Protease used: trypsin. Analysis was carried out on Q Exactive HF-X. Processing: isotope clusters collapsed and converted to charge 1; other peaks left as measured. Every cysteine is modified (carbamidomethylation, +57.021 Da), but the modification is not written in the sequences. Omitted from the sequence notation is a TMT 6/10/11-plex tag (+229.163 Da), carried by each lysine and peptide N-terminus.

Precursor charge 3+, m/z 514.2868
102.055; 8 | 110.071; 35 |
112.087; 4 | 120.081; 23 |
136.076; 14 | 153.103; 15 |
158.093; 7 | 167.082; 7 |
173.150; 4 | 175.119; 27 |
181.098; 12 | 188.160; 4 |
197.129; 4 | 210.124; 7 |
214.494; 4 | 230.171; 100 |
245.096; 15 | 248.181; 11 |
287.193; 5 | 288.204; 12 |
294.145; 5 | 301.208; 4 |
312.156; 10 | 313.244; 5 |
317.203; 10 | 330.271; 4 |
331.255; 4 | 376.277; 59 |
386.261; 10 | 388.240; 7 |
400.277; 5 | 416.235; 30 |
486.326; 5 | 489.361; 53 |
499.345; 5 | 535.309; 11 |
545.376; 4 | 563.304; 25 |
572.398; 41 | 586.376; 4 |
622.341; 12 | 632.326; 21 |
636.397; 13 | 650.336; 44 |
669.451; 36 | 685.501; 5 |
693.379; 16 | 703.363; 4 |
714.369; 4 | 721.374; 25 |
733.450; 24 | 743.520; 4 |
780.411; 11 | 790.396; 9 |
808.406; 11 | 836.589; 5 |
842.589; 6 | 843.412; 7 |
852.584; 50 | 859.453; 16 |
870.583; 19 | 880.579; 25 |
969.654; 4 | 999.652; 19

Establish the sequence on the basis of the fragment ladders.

The precursor is at m/z 514.2868, its charge is 3+, and its neutral mass is 1539.839 Da.

Stepping through the y ions from the C-terminus, beginning from water plus a proton (19.018):
y1 376.277: +357.259 = K(+229.16)
y2 489.361: +113.084 = L/I
y3 636.397: +147.036 = M(+15.99)
y4 733.450: +97.053 = P
Subtracting the last y ion from MH+: 807.40 = unidentified residues

b series (read from the N-terminus; start 1.007, a proton):
b1 287.193: +286.186 = G with the terminal +229.16
b2 416.235: +129.042 = E
b3 563.304: +147.069 = F
b4 650.336: +87.032 = S
b5 721.374: +71.038 = A
b6 808.406: +87.032 = S

The spectrum matches GEFSASPM(+15.99)LK, whose calculated mass is 1539.837 Da. The mass differences alone cannot distinguish L from I.

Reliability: confident
Assigned peaks: Imm-E at 102.055; Imm-F at 120.081; intact tag at 230.171; b1 at 287.193; y1 at 376.277; a2 at 388.240; b2 at 416.235; y2 at 489.361; a3 at 535.309; b3 at 563.304; y3-64 at 572.398; a4 at 622.341; b4-18 at 632.326; y3 at 636.397; b4 at 650.336; y4-64 at 669.451; a5 at 693.379; b5-18 at 703.363; b5 at 721.374; y4 at 733.450; a6 at 780.411; b6-18 at 790.396; b6 at 808.406